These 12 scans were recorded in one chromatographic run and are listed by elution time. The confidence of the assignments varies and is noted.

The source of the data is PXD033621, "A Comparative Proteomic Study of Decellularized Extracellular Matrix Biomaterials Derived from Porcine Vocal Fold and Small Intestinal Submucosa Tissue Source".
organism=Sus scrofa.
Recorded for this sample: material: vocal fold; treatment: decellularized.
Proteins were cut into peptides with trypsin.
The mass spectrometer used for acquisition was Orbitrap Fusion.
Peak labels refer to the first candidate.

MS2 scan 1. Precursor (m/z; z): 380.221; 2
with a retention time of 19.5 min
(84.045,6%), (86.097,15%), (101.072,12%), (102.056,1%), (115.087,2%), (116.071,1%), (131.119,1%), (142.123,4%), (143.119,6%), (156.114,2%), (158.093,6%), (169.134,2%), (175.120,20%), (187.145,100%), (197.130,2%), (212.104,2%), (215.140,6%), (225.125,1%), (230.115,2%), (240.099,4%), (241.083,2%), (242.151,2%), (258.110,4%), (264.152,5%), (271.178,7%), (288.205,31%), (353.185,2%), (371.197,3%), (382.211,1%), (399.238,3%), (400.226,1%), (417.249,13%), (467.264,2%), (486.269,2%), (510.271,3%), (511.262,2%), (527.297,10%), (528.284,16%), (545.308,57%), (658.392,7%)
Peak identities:
86.097	imm(L/I)
158.093	y1-NH3
175.120	y1
187.145	a2
197.130	b2-H2O
215.140	b2
240.099	internal AS[Formyl]A-H2O
258.110	internal AS[Formyl]A
264.152	y5-H2O^2
271.178	y2-NH3
288.205	y2
371.197	internal LAS[Formyl]A
527.297	y5-H2O
528.284	y5-NH3
545.308	y5
658.392	y6
Best match: TLAS[Formyl]ALR 0.55 or TLPSSVR 0.15 or TLGEIAR 0.05 or TLPSVSR 0.05
More than one sequence is compatible with the scan.

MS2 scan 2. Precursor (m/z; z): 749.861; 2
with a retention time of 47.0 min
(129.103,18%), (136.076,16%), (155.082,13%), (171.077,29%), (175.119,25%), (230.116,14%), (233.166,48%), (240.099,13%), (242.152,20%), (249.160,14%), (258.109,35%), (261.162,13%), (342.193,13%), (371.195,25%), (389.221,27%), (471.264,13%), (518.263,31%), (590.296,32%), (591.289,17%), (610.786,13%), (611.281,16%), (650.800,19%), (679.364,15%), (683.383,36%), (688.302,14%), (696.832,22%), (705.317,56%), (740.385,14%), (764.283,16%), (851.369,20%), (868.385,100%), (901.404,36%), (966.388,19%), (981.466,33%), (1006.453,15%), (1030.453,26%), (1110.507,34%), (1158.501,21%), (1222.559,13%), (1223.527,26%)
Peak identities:
129.103	y1-H2O
136.076	imm(Y)
230.116	internal QE-CO
233.166	a2
240.099	internal QE-H2O
242.152	internal LQ
258.109	internal QE
261.162	b2
371.195	internal LQE
389.221	b3
518.263	b4
590.296	y5
610.786	y10-H2O^2
611.281	y10-NH3^2
688.302	y6-NH3
705.317	y6
851.369	y7-NH3
868.385	y7
981.466	y8
1110.507	b9
Best match: FLQEIYN[Deamidated]SNNQK 0.70 or FLQEIYNSN[Deamidated]NQK 0.10 or FLQEIYNSNNQ[Deamidated]K 0.10 or FLQEIYNSNN[Deamidated]QK 0.10
The doubt is over which residue is modified.

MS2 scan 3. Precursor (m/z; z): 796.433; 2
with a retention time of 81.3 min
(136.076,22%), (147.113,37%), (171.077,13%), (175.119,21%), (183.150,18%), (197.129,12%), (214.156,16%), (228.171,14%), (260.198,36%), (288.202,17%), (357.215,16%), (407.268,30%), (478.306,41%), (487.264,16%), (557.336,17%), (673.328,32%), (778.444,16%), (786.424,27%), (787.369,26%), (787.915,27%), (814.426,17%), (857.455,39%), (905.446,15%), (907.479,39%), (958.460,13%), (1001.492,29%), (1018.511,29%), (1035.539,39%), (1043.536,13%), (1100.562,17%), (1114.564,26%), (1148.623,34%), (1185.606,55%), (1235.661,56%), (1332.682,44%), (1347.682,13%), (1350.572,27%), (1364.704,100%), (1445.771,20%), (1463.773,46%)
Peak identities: none made
Best match: unidentified

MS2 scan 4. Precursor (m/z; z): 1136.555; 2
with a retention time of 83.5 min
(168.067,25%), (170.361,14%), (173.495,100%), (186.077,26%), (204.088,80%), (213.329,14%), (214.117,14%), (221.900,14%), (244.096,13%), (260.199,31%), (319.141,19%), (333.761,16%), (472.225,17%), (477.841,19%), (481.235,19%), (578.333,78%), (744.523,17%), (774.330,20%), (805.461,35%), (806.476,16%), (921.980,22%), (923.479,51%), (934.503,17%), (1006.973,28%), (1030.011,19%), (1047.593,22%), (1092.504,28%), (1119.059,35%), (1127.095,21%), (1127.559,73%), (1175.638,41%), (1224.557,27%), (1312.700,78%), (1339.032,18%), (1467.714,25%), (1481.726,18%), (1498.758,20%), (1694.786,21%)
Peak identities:
214.117	b2
244.096	internal NE
260.199	y2
319.141	internal GNF
578.333	y5
774.330	b7
805.461	y7
921.980	y15^2
934.503	y8
1006.973	b17^2
1030.011	y17^2
1047.593	y9
1127.559	prec-H2O^2
1175.638	y10
1312.700	y11
1498.758	y12
1694.786	b14
Best match: VNESTQN[Deamidated]WHQLENIGNFIK 0.80 or VNESTQ[Deamidated]NWHQLENIGNFIK 0.15
The doubt is over which residue is modified.

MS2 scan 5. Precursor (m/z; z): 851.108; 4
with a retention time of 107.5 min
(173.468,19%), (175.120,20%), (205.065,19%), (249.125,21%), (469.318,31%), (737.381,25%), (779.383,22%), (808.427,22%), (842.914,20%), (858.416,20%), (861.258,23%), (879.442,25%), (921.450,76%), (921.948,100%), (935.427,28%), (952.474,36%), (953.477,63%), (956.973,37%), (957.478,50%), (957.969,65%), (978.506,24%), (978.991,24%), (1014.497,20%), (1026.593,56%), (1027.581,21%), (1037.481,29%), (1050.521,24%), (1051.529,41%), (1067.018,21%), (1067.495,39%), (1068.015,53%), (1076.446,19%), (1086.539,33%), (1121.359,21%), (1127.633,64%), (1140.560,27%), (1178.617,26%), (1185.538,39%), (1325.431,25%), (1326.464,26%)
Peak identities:
205.065	a2
861.258	b7
921.450	y9
956.973	y18^2
957.478	y18^2 13C
1050.521	y10
1051.529	y10 13C
1067.018	y20^2
1121.359	b9
1140.560	y21^2
1178.617	y11
1325.431	b11
Best match: C[Carboxymethyl]AC[Carboxymethyl]SNHEPYFGYAGAFNC[Carboxymethyl]LKEDAGDVAFVK at M+1 0.40 or C[Carboxymethyl]AC[Carboxymethyl]SNHEPYFGYAGAFN[Deamidated]C[Carboxymethyl]LKEDAGDVAFVK 0.20
The 1 Da shift has two readings: isotope or deamidation.

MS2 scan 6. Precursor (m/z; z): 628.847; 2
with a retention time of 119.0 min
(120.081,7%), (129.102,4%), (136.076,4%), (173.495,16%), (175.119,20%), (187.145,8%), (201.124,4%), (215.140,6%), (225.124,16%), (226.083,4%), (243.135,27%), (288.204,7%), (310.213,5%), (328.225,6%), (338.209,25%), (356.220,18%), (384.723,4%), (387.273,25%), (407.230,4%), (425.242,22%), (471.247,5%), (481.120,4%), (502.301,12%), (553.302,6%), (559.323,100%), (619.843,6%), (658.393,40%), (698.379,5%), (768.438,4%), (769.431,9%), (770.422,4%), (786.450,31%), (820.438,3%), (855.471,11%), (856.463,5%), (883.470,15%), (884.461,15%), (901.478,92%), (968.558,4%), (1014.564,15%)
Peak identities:
120.081	imm(F)
129.102	y1-H2O
215.140	a2
225.124	b2-H2O
243.135	b2
328.225	a3
338.209	b3-H2O
356.220	b3
384.723	y6-H2O^2
471.247	b4
619.843	prec-H2O^2
768.438	y6-H2O
769.431	y6-NH3
786.450	y6
883.470	y7-H2O
884.461	y7-NH3
901.478	y7
1014.564	y8
Best match: [Formyl]-LTIDLHFLEK 0.35

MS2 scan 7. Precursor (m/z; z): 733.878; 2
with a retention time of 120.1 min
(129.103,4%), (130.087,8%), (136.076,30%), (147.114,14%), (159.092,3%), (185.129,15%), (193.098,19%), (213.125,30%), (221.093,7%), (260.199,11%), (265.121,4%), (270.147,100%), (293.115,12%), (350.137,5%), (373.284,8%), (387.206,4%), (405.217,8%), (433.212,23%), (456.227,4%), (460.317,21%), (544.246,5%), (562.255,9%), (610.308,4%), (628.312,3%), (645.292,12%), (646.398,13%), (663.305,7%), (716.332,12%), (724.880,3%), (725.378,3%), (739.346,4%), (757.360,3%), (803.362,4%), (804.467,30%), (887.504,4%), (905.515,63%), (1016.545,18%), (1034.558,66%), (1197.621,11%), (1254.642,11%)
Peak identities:
129.103	y1-H2O
130.087	y1-NH3
136.076	imm(Y)
147.114	y1
159.092	imm(W)
185.129	a2
193.098	internal GY-CO
213.125	b2
221.093	internal GY
260.199	y2
265.121	internal YE-CO
270.147	b3
293.115	internal YE
350.137	internal GYE
373.284	y3
387.206	internal WSL
405.217	a4
433.212	b4
460.317	y4
544.246	b5-H2O
562.255	b5
645.292	b6-H2O
646.398	y5
663.305	b6
716.332	b7-H2O
724.880	prec-H2O^2
725.378	prec-NH3^2
803.362	b8-H2O
804.467	y7
887.504	y8-H2O
905.515	y8
1016.545	y9-H2O
1034.558	y9
1197.621	y10
1254.642	y11
Best match: [Formyl]-ALGYETASWSLIK 0.90
Monoisotopic mass: 1465.7453 Da | Order taken from the database: A1-L2, A7-S8

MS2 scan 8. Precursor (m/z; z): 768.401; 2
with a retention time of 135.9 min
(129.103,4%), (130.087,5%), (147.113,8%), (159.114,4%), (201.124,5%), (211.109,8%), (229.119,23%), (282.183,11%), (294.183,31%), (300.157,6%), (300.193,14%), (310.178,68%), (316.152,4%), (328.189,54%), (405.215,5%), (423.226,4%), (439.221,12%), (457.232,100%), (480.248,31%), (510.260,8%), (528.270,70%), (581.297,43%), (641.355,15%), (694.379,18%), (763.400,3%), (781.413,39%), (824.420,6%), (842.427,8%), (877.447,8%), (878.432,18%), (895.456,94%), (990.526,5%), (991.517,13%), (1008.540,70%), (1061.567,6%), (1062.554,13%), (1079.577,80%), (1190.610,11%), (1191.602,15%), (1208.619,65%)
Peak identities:
129.103	y1-H2O
130.087	y1-NH3
147.113	y1
201.124	a2
211.109	b2-H2O
229.119	b2
294.183	y2
300.157	internal VEA
300.193	a3
310.178	b3-H2O
316.152	internal SVE
328.189	b3
405.215	y3-H2O
423.226	y3
439.221	b4-H2O
457.232	b4
480.248	y4
510.260	b5-H2O
528.270	b5
581.297	y5
641.355	b6
694.379	y6
763.400	y7-H2O
781.413	y7
824.420	b8-H2O
842.427	b8
877.447	y8-H2O
878.432	y8-NH3
895.456	y8
990.526	y9-H2O
991.517	y9-NH3
1008.540	y9
1061.567	y10-H2O
1062.554	y10-NH3
1079.577	y10
1190.610	y11-H2O
1191.602	y11-NH3
1208.619	y11
Best match: [Formyl]-LSVEALNSLTGEFK 0.80 or LS[Formyl]VEALNSLTGEFK 0.10
The doubt is over which residue is modified.

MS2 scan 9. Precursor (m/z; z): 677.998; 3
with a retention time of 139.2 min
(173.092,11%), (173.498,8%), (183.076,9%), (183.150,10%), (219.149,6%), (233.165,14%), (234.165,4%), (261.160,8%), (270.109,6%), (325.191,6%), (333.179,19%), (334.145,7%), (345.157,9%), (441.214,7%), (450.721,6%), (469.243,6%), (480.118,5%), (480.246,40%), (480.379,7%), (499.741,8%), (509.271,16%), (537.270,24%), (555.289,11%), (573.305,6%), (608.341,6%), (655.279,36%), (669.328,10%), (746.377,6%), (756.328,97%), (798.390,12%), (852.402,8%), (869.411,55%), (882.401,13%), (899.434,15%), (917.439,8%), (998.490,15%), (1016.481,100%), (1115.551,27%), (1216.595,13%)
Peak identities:
173.092	a2
183.076	b2-H2O
233.165	internal FL-CO
261.160	internal FL
270.109	b3-H2O
325.191	internal PIN
333.179	y3
480.246	y4
499.741	y8-H2O^2
537.270	b6-H2O
573.305	internal PINFT
669.328	b7
756.328	y6
798.390	b8-H2O
869.411	y7
899.434	b9-H2O
917.439	b9
998.490	b10-H2O
1016.481	y8
1115.551	y9
1216.595	y10
Best match: EASGPINFTVFLT[Formyl]M[Oxidation]FGEK 0.40

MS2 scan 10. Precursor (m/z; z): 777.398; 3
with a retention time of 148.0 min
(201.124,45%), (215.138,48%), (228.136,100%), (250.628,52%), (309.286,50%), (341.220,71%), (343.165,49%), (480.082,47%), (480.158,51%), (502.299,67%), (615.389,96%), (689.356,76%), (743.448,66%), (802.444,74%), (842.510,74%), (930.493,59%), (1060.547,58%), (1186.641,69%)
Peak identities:
228.136	b2
341.220	b3
689.356	y11^2
Best match: QVIPGLEQ[Deamidated]SLLDMC[Carboxymethyl]VGEKRR 0.15 or QVIPGLEQSLLDMC[Carboxymethyl]VGEKRR at M+1 0.10
The 1 Da shift has two readings: isotope or deamidation.

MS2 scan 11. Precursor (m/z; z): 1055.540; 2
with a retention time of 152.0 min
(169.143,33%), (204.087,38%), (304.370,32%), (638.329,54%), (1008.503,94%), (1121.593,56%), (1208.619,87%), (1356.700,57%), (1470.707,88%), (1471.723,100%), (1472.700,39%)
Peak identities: none made
Best match: unassigned

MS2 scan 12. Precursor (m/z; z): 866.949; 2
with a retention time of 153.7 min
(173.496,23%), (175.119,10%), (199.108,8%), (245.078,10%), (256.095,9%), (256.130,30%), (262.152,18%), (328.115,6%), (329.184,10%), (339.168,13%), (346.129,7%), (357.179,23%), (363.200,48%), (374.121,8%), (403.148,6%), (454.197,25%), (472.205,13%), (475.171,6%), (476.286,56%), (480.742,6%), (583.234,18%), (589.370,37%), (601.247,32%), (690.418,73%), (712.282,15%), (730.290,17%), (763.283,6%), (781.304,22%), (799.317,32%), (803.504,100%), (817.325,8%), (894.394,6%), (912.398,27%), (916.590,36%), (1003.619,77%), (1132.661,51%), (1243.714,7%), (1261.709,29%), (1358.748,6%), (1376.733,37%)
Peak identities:
175.119	y1
199.108	b2
245.078	internal DE
256.130	b3
262.152	y2
328.115	internal TDE-H2O
329.184	a4
339.168	b4-H2O
346.129	internal TDE
357.179	b4
363.200	y3
374.121	internal DEE
403.148	internal GTDE
454.197	b5-H2O
472.205	b5
475.171	internal TDEE
476.286	y4
583.234	b6-H2O
589.370	y5
601.247	b6
690.418	y6
712.282	b7-H2O
730.290	b7
799.317	b8-H2O
803.504	y7
817.325	b8
912.398	b9-H2O
916.590	y8
1003.619	y9
1132.661	y10
1261.709	y11
1376.733	y12
Best match: [Formyl]-GLGTDEESILTLLTSR 0.85
Monoisotopic mass: 1731.8891 Da | Order taken from the database: G1-L2